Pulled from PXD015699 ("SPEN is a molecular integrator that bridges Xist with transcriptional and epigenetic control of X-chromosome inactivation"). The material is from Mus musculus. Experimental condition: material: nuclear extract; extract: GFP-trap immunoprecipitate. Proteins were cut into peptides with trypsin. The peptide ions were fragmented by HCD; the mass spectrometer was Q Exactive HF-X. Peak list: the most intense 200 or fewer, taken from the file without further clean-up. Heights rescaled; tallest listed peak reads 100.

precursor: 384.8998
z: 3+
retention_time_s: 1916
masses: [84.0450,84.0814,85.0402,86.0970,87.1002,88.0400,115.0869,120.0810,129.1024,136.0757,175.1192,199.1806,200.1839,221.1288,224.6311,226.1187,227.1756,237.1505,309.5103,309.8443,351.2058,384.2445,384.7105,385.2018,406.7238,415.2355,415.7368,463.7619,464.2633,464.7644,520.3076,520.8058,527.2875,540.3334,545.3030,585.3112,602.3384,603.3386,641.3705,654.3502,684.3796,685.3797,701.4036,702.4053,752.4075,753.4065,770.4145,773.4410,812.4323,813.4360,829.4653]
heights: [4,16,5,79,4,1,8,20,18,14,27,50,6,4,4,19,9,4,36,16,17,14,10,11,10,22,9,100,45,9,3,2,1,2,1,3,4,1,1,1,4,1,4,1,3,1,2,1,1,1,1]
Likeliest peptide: LLPQVEAARR [99%]
Molecular formula: C50H89N17O14
Theoretical neutral mass: 1151.6775 Da
Precursor error: +0.1 ppm
Cleavages seen: 7 of 9
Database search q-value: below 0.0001
Labelled peaks: 175.12 y1 +R; 237.15 y4++ +AAR; 602.34 y5 +E; 701.40 y6 +V; 351.21 y6++; 829.47 y7 +Q; 415.24 y7++; 463.76 y8++ +P; 309.51 y8+++; 520.31 y9++ +L; 227.18 b2 +LL; 384.24 y3-H2O; 585.31 y5-NH3; 684.38 y6-NH3; 812.43 y7-NH3; 406.72 y7-NH3++; 199.18 a2; 226.12 PQ internal; 84.05 E-H2O immonium; 86.10 L/I immonium; 87.10 L/I immonium 13C; 200.18 a2 13C; 309.84 y8+++ 13C; 415.74 y7++ 13C; 464.26 y8++ 13C; 464.76 y8++ 13C2; 520.81 y9++ 13C; 603.34 y5 13C; 685.38 y6-NH3 13C; 702.41 y6 13C; 813.44 y7-NH3 13C